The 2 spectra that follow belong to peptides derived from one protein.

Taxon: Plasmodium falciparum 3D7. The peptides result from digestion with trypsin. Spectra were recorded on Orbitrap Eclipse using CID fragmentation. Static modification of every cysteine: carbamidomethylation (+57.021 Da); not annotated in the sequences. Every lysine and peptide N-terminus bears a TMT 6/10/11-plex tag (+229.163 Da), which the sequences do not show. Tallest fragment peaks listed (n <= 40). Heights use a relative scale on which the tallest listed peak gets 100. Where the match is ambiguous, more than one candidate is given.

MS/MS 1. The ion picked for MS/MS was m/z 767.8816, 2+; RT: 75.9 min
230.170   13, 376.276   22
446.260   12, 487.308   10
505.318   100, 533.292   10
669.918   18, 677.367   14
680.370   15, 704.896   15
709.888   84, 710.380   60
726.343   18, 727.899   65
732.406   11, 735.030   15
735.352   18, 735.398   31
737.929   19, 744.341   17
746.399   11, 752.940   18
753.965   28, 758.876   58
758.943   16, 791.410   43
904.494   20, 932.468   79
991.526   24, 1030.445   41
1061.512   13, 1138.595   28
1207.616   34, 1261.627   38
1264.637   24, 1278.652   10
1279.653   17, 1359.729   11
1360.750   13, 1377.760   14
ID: S(ph)FSINGDEK
Certainty: 0.99
Peaks accounted for: cleaved tag (230.170), y1+ (376.276), b2-H3PO4+ (446.260), y2-H2O+ (487.308), y2+ (505.318), b3-H3PO4+ (533.292), y4+ (677.367), b4-H2O+ (726.343), p-H2O++ (758.876), y5+ (791.410), y6+ (904.494), b7-H3PO4+ (932.468), y7+ (991.526), b7+ (1030.445), b8-H3PO4+ (1061.512), y8+ (1138.595)

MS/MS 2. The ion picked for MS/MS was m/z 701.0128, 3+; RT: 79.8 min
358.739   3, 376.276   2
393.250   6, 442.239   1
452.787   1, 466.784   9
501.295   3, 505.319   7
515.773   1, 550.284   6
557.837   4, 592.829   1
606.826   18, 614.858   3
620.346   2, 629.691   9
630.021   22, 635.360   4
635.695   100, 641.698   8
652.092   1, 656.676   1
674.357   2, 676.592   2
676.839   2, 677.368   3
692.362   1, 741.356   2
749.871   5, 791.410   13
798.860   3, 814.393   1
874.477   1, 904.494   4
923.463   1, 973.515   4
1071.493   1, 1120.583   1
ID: KES(ph)FS(ph)INGDEK
Certainty: 0.99
Peaks accounted for: b2++ (358.739), y1+ (376.276), b3-H3PO4++ (393.250), b3++ (442.239), b4-H3PO4++ (466.784), y2+ (505.319), b4++ (515.773), b5-H3PO4++ (550.284), b6-H3PO4++ (606.826), y3+ (620.346), y4+ (677.368), b8-H3PO4++ (692.362), b9-H3PO4++ (749.871), y5+ (791.410), b9++ (798.860), b10-H3PO4++ (814.393), y6+ (904.494), y7-H3PO4+ (973.515), y7+ (1071.493), y8-H3PO4+ (1120.583)

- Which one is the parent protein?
  Rhomboid-like protease (PF3D7_0506900, Q8I433).

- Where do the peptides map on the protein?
  KESFSINGDEK (90-100), SFSINGDEK (92-100).

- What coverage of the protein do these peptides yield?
  The protein has 759 residues and they cover 11 of them (1%).